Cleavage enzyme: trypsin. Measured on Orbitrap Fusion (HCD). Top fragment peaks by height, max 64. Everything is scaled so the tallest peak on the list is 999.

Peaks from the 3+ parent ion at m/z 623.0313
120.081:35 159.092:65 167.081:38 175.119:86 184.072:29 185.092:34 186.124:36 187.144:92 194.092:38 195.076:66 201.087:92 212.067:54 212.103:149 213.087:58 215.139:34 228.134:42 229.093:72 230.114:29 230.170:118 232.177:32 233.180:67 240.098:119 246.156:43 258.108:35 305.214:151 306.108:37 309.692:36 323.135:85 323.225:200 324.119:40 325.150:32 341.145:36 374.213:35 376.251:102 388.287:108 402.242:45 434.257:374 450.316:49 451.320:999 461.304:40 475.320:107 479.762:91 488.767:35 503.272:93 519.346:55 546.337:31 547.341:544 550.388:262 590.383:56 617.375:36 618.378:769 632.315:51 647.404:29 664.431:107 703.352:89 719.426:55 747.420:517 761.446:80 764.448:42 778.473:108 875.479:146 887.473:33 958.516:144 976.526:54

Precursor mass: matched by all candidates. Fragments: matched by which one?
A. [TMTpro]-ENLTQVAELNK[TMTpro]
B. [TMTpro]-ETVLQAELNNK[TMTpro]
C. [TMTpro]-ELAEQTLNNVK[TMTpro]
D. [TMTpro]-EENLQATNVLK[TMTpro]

C, [TMTpro]-ELAEQTLNNVK[TMTpro]. Matched b and y ion counts: 2 for A, 2 for B, 10 for C and 2 for D.

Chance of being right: 0.99
Peaks accounted for:
187.144 → internal TL-CO
201.087 → internal AE
212.103 → internal QT-H2O
215.139 → internal TL
228.134 → internal LN
229.093 → internal NN
230.114 → internal QT
240.098 → internal EQ-H2O
258.108 → internal EQ
305.214 → cleaved tag
434.257 → b1
451.320 → y1
519.346 → a2
547.341 → b2
550.388 → y2
590.383 → a3
618.378 → b3
647.404 → y3-NH3
664.431 → y3
719.426 → a4
747.420 → b4
761.446 → y4-NH3
778.473 → y4
875.479 → b5
958.516 → b6-H2O
976.526 → b6